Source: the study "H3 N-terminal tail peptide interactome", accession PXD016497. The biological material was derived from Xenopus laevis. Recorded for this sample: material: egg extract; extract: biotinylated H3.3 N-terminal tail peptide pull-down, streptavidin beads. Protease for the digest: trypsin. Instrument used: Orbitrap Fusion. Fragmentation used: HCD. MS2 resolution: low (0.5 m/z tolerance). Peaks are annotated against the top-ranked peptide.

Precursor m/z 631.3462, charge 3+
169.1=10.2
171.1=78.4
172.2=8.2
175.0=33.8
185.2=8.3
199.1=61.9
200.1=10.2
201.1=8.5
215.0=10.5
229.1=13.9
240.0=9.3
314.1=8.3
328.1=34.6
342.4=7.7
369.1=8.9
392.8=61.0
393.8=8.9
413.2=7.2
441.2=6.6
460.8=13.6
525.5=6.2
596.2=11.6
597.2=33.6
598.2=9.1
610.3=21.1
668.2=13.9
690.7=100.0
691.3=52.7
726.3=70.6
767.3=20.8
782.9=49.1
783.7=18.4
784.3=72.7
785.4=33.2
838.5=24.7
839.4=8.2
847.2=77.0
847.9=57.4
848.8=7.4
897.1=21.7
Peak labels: 171.1 a2, 175.0 y1, 199.1 b2, 328.1 b3, 392.8 y6++, 413.2 a4, 441.2 b4, 690.7 y12++, 726.3 y13++, 767.3 y6-NH3, 782.9 y14++, 784.3 y6, 785.4 y6 isotope, 838.5 y15-H2O++, 847.2 y15++, 897.1 y16++
Leading candidate: VVEIAPAAQ(+0.98)LDPQLRDR
Estimated probability: 75%
Close rivals: VVEIAPAAQLDPQ(+0.98)LRDR (confidence 5%)
Same sequence; the site is what is uncertain.
Observed mass: 1891.017 Da